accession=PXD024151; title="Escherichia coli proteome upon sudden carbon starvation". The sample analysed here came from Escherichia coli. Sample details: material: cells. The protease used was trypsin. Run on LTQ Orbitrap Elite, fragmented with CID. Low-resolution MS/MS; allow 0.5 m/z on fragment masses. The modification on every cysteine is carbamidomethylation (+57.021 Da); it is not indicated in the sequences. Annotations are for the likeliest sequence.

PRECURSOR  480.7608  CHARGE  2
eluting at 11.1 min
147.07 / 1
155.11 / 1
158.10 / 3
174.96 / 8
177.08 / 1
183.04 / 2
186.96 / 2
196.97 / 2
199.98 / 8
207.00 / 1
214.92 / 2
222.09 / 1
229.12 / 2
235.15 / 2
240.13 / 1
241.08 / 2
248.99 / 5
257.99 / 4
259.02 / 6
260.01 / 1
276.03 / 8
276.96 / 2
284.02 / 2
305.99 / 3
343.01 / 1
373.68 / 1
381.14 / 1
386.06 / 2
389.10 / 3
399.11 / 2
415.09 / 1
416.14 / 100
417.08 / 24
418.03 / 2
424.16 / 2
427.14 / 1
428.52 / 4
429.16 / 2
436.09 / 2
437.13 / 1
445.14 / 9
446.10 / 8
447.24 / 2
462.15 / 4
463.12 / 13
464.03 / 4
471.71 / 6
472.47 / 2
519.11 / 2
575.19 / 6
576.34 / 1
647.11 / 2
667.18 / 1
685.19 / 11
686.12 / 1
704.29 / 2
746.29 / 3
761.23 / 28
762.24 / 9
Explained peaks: 174.96 (y1 +R), 276.03 (y2 +T), 389.10 (y3 +L), 446.10 (y4 +G), 575.19 (y5 +E), 761.23 (y7 +GE), 445.14 (y8++ +K), 199.98 (b2 +AK), 685.19 (b7), 259.02 (y2-NH3), 429.16 (y4-NH3), 229.12 (a3), 471.71 (p-H2O++), 447.24 (y4 13C), 576.34 (y5 13C), 762.24 (y7 13C)
Top hit: AKGEEGLTR
Confidence: firm
Calculated mass: 959.5036 Da | Precursor mass error: +3.6 ppm | Bonds covered: 7 of 8 | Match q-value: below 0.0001 | Precursor neutral mass: 959.507 Da | Residues whose order the peaks leave open: G3-E4